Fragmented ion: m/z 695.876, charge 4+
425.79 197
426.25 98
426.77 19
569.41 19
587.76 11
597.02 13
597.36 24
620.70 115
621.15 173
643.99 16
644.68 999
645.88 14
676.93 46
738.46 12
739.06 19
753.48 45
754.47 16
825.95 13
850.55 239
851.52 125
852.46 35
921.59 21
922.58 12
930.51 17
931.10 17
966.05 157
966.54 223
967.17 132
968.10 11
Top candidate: [TMTpro]-QLRPEHFQEVGYAAPPSPPLSR
Confidence: low, 60%
Peak labels:
753.48: y7
850.55: y8
425.79: y8++
921.59: y9
597.36: b12+++
621.15: b13+++
966.05: b14++
644.68: b14+++
676.93: b15+++
754.47: y7 isotope
851.52: y8 isotope
922.58: y9 isotope

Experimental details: organism=Macaca mulatta. Conditions of this sample: run type: fraction series; material: seminal fluid; mixed conditions: pre-THC, moderate THC, heavy THC and post-discontinuation samples plus pooled reference. Protein cleavage by trypsin. Instrument used: Orbitrap Fusion. The fragment scans are low resolution (about ±0.5 m/z).